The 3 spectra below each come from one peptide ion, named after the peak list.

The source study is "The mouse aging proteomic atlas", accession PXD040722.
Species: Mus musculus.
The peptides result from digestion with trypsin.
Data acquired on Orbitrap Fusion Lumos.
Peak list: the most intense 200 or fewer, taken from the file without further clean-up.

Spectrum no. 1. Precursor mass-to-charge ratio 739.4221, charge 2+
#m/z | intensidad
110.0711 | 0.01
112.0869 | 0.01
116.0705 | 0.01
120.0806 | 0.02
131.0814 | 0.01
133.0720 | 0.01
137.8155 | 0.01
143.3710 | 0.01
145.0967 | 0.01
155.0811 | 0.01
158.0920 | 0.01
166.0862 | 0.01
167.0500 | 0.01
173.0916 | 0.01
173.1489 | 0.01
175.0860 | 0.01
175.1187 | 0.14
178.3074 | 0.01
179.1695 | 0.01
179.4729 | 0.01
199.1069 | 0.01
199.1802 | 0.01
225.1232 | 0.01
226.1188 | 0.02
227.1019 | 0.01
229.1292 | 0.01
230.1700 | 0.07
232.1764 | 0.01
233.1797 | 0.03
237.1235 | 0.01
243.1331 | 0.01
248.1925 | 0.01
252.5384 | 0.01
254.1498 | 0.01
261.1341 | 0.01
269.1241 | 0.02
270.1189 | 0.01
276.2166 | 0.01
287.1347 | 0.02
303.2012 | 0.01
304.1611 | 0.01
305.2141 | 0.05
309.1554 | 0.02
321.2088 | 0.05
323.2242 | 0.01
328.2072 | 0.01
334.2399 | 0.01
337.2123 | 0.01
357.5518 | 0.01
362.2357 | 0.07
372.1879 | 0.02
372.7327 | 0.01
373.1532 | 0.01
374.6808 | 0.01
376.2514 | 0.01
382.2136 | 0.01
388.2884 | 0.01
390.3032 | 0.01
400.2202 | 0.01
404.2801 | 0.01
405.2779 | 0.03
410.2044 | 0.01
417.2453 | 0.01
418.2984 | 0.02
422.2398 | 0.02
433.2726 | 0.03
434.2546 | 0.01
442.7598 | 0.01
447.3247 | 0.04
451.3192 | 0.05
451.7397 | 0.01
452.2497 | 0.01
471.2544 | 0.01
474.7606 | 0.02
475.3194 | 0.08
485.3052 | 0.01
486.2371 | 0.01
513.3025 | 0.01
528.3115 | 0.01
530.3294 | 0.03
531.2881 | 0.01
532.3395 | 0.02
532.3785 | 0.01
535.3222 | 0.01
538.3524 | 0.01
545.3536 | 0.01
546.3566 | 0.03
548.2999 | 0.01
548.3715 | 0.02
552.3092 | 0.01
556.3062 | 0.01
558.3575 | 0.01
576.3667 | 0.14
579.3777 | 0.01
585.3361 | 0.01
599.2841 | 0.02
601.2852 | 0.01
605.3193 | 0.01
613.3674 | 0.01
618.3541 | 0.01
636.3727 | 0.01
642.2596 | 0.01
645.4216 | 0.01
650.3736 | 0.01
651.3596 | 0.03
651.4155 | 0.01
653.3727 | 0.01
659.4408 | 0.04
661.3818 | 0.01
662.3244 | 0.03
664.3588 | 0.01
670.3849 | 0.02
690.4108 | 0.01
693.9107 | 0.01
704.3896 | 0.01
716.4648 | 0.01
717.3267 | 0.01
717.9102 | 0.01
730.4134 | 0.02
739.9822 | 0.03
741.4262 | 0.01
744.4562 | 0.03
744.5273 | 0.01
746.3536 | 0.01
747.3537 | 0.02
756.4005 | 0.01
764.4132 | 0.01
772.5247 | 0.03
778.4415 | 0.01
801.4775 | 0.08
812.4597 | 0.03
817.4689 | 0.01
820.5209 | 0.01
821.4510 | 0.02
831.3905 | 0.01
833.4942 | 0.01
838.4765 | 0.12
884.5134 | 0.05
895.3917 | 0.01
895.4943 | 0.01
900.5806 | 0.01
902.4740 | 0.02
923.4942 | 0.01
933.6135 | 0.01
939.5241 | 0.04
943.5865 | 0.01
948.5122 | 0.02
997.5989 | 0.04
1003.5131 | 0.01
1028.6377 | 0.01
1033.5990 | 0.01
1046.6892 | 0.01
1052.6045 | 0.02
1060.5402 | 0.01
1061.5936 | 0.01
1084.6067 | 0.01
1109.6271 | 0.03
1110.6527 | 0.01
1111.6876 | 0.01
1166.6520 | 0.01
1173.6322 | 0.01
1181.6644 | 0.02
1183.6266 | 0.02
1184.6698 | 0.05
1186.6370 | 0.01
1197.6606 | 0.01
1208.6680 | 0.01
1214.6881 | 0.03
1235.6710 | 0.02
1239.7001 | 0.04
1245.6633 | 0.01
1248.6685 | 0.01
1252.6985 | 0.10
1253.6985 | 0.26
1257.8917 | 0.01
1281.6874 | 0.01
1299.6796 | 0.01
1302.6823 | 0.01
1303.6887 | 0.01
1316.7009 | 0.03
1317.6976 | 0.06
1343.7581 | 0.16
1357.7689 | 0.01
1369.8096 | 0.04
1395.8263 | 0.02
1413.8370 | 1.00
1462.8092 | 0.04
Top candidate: (+304.21)-GLTPAGM(+15.99)LIER
Conf.: secure, 99%
Other contenders: n/a
Theoretical neutral mass: 1476.8295 Da
Protein match: Laminin subunit beta-3 (Lamb3, Q61087)
Fragment assignments: b3+ at 576.3667, y1+ at 175.1187, y8-CH4SO+ at 838.4765, b2+ at 475.3194, b6+ at 801.4775, b1+ at 362.2357, b7-CH4SO+ at 884.5134, tag ion at 305.2141, a2+ at 447.3247, b8-CH4SO+ at 997.5989, y9-CH4SO+ at 939.5241, b5+ at 744.4562, y4+ at 530.3294, a3+ at 548.3715, y10-CH4SO+ at 1052.6045, b7+ at 948.5122, y8+ at 902.4740, y6-CH4SO+ at 670.3849, y2-NH3+ at 287.1347, precursor-H2O++ at 730.4134, y2+ at 304.1611, b3-H2O+ at 558.3575, b8+ at 1061.5936, y1-NH3+ at 158.0920, y9+ at 1003.5131, y3-NH3+ at 400.2202, y7-CH4SO+ at 741.4262, y3+ at 417.2453, y4-NH3+ at 513.3025, y5-CH4SO+ at 613.3674, imm(R-NH3) at 112.0869, a5+ at 716.4648, a8+ at 1033.5990, a1+ at 334.2399, y8++ at 451.7397

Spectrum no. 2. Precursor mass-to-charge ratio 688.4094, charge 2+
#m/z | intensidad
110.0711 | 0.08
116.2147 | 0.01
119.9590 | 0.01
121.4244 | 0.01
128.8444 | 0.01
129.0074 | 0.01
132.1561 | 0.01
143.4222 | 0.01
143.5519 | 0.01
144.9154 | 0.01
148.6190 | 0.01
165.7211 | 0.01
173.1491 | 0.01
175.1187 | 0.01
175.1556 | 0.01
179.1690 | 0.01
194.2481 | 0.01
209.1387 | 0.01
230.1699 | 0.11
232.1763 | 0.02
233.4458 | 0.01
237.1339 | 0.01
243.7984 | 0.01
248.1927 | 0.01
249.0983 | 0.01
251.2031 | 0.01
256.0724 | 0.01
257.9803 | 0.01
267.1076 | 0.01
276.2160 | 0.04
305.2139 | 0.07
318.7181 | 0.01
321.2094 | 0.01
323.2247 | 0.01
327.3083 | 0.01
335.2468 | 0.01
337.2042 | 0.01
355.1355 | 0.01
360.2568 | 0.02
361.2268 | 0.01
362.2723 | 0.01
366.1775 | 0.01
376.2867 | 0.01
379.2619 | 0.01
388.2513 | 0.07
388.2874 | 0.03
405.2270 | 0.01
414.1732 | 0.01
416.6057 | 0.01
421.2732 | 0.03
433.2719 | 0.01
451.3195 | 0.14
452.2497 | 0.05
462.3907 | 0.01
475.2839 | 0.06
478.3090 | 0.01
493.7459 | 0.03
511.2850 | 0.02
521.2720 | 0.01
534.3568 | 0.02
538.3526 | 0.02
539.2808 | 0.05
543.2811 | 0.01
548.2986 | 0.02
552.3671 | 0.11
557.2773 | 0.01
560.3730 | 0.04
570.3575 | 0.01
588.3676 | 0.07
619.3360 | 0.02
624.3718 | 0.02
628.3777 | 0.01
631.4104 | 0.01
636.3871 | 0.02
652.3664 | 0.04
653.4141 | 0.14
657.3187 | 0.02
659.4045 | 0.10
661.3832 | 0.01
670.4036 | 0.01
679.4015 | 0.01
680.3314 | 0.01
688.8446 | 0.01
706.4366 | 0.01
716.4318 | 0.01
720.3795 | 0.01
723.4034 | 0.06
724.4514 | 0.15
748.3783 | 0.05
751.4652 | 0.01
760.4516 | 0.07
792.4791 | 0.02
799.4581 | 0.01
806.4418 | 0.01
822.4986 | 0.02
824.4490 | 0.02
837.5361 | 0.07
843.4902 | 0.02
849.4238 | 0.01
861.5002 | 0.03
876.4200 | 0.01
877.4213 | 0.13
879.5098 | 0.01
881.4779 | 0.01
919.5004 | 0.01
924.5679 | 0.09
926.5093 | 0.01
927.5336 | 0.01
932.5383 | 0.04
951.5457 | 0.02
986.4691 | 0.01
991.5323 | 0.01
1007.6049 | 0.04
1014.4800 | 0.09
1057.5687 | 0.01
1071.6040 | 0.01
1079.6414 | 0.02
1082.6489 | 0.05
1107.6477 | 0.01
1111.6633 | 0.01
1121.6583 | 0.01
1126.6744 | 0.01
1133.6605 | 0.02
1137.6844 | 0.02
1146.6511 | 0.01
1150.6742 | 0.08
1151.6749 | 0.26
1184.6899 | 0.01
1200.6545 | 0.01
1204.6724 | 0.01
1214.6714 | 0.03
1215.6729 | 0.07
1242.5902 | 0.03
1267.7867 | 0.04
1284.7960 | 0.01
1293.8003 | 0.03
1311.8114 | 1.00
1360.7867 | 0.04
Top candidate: (+304.21)-M(+15.99)SIATTK(+304.21)
Conf.: secure, 99%
Other contenders: n/a
Theoretical neutral mass: 1374.8038 Da
Protein match: Titin (Ttn, A2ASS6)
Fragment assignments: y4+ at 724.4514, y3+ at 653.4141, y1+ at 451.3195, y2+ at 552.3671, b4-CH4SO+ at 659.4045, y6+ at 924.5679, y5+ at 837.5361, tag ion at 305.2139, b3-CH4SO+ at 588.3676, b5-CH4SO+ at 760.4516, b2-CH4SO+ at 475.2839, b4+ at 723.4034, b2+ at 539.2808, b1+ at 452.2497, b3+ at 652.3664, b6-CH4SO+ at 861.5002, y2-H2O+ at 534.3568, b5+ at 824.4490, a3+ at 624.3718, y3-NH3+ at 636.3871, a2+ at 511.2850, y4-H2O+ at 706.4366, precursor-H2O++ at 679.4015, b5-H2O+ at 806.4418, b2-H2O+ at 521.2720

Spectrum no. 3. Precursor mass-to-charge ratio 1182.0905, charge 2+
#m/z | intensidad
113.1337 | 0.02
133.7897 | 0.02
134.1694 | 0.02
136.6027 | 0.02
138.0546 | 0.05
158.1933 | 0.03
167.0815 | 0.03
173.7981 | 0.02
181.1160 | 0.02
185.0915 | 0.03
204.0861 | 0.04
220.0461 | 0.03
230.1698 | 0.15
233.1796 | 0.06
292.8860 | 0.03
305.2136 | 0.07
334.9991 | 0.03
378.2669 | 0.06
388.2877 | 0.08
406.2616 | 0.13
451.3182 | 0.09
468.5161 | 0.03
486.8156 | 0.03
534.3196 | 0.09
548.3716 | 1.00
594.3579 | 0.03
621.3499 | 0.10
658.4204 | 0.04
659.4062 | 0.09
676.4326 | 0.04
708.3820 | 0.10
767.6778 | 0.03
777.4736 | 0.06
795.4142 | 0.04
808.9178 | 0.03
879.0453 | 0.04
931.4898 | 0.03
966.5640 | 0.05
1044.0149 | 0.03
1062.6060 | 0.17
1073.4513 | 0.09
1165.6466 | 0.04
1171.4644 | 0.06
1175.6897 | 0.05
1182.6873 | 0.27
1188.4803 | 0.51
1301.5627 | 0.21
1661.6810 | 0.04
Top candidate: [+304.2071]-TQSSSC[+45.9877]EDLPSTTQPK[+304.2071]
Conf.: probable, 90%
Other contenders: n/a
Protein match: Isoform 3 of Peripheral plasma membrane protein CASK (Cask, O70589-3)
Fragment assignments: y2+ at 548.3716, b8+ at 1188.4803, b9+ at 1301.5627, y7+ at 1062.6060, b1+ at 406.2616, b3+ at 621.3499, b4+ at 708.3820, y1+ at 451.3182, y3-NH3+ at 659.4062, b2+ at 534.3196, b7+ at 1073.4513, tag ion at 305.2136, y4+ at 777.4736, a1+ at 378.2669, y8+ at 1175.6897, y3+ at 676.4326, b5+ at 795.4142, y3-H2O+ at 658.4204, PS-H2O internal at 167.0815, PS internal at 185.0915